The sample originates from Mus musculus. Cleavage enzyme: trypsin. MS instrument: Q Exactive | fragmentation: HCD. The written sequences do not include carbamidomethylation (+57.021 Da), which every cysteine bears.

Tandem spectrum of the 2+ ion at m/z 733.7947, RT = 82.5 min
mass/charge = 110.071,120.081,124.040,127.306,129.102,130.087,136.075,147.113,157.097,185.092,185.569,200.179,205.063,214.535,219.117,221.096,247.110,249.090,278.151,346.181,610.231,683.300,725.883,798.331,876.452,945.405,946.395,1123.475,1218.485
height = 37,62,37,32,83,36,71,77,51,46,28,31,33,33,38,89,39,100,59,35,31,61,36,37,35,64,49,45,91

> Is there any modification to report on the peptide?
Yes, this peptide carries oxidation on M1.

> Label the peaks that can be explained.
147.113 is y1+; 278.151 is y2+; 683.300 is y5+; 798.331 is y6+; 945.405 is y7+; 1218.485 is y10+; 249.090 is b2+; 129.102 is y1-H2O+; 130.087 is y1-NH3+; 185.092 is b2-CH4SO+; 221.096 is a2+; 120.081 is imm. F

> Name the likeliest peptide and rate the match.
M(ox)TGSEFDFEEMK
Estimated probability: 0.99

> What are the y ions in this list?
y1, y2, y5, y6, y7 and y10.

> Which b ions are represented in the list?
b2.